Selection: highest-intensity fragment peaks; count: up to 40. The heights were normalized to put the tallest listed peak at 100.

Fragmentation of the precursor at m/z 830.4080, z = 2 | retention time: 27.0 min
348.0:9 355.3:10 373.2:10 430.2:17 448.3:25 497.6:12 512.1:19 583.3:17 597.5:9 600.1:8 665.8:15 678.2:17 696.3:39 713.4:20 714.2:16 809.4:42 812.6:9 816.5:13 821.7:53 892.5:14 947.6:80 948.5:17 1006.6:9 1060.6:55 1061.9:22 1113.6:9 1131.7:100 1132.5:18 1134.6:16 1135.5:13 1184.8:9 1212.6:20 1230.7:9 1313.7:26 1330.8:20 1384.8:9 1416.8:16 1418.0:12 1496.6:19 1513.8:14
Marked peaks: y4 (448.3), y8 (947.6), y9 +L (1060.6), y10 +A (1131.7), y11 +V (1230.7), b4 (430.2), b7 +VAL (713.4), b11 (1212.6), b12 +T (1313.7), b13 +A (1384.8), b14 +E (1513.8), y10-18 (1113.6), b5-17 (512.1), b6-17 (583.3), b7-17 (696.3), b8-17 (809.4), precursor-18^2 (821.7), y8 13C (948.5)
Proposed sequence: ANEDVALIEQETAEK - very high
Modified residues: none | Elemental formula: C69H114N18O29 | Calculated mass: 1658.7999 Da | Mass error: +0.9 ppm | Matched intensity: 66% | Neutral mass: 1658.801 Da

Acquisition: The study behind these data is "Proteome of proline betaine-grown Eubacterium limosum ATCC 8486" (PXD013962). Organism(s): Eubacterium limosum. Conditions of this sample: strain: ATCC 8486; material: cells; medium: defined medium with 50 mM proline betaine; treatment: growth substrate proline betaine. Digestion enzyme: trypsin. The mass spectrometer was Orbitrap Fusion. Expect fragment mass errors of up to 0.5 m/z.